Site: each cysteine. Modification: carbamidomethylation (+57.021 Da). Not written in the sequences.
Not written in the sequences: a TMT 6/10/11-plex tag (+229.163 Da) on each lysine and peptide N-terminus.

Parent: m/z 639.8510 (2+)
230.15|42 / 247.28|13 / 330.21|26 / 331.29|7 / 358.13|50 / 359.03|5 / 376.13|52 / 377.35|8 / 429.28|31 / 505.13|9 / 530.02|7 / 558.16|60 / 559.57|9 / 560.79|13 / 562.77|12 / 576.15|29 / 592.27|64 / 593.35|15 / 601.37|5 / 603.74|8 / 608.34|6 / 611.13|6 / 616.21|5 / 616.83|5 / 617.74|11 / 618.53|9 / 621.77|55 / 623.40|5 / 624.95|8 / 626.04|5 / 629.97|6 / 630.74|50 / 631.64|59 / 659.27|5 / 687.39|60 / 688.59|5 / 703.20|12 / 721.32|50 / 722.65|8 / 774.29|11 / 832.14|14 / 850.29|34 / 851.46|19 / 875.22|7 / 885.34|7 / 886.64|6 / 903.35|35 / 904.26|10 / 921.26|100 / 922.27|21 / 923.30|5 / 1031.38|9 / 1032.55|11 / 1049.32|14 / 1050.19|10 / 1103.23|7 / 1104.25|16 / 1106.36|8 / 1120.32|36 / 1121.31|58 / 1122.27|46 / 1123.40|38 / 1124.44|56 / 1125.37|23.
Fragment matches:
330.21,a1
358.13,b1
359.03,b1 13C
376.13,y1
429.28,b2
505.13,y2
558.16,b3
592.27,y3
593.35,y3 13C
630.74,parent-H2O++
631.64,parent-NH3++
659.27,a4
687.39,b4
721.32,y4
774.29,b5
850.29,y5
851.46,y5 13C
885.34,b6-H2O
903.35,b6
904.26,b6 13C
921.26,y6
922.27,y6 13C
Top candidate: QAEESEK
Confidence: 99%
Modified residues: only the fixed ones
Matched intensity: 54%
Bond coverage: 6 of 6
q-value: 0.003
Neutral mass: 1277.687 Da
Stretches of unproven order: none

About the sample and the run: The study's record names Homo sapiens and Mus musculus. Conditions of this sample: material: hippocampus; tmt channels: Ubqln2 knockout and wild type littermates mixed; method: TMT10-plex SPS-MS3, Orbitrap Fusion; fraction: 5. The digest was prepared with trypsin. Fragmentation was done with CID. Low-resolution MS/MS; allow 0.5 m/z on fragment masses.